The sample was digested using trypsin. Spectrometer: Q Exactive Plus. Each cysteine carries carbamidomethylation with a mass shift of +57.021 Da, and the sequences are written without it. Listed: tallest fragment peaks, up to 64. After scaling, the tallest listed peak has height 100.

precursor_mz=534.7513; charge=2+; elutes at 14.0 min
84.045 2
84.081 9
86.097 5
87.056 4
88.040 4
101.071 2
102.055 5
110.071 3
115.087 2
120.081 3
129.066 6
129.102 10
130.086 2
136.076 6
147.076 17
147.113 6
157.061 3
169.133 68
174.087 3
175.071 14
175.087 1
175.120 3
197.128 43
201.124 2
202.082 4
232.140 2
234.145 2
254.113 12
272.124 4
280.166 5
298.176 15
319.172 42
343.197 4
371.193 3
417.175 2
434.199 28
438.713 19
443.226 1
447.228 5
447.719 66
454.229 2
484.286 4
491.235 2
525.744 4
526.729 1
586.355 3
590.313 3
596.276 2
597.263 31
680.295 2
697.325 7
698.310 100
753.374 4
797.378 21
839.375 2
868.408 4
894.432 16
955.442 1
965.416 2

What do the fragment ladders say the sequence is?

The precursor sits at m/z 534.7513 with charge 2+, so the neutral mass is 1067.488 Da.

y series (read from the C-terminus; start 19.018, water plus a proton):
y1 175.120: +156.102 = R
y2 232.140: +57.020 = G
y3 319.172: +87.032 = S
y4 434.199: +115.027 = maybe D
y5 597.263: +163.064 = Y
y6 698.310: +101.047 = T
y7 797.378: +99.068 = V
y8 894.432: +97.054 = P
From the last y ion up to MH+: 174.06 = maybe S + S

b ladder from the N-terminus, baseline proton = 1.007:
b2 175.071: +174.064 = maybe S + S
b3 272.124: +97.053 = P
b4 371.193: +99.069 = V

Together the steps give [174.064]PVTY[115.027]SGR, with each open stretch written as its mass.

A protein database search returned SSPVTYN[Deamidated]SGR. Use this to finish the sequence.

174.064 Da is SS, whose residues add up to 174.064.
115.027 Da is N[Deamidated], whose residues add up to 115.027.
Calculated mass 1067.488 Da; observed 1067.488 Da.

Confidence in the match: 99%
Interpreted peaks: 136.076 imm Y; 147.076 a2; 157.061 b2-18; 169.133 int. PV-28; 175.071 b2; 175.120 y1; 197.128 int. PV; 201.124 int. VT; 232.140 y2; 254.113 b3-18; 272.124 b3; 280.166 int. PVT-18; 298.176 int. PVT; 319.172 y3; 343.197 a4; 371.193 b4; 417.175 y4-17; 434.199 y4; 438.713 y8-18^2+; 447.719 y8^2+; 454.229 b5-18; 491.235 y9^2+; 525.744 precursor-18^2+; 597.263 y5; 680.295 y6-18; 698.310 y6; 797.378 y7; 894.432 y8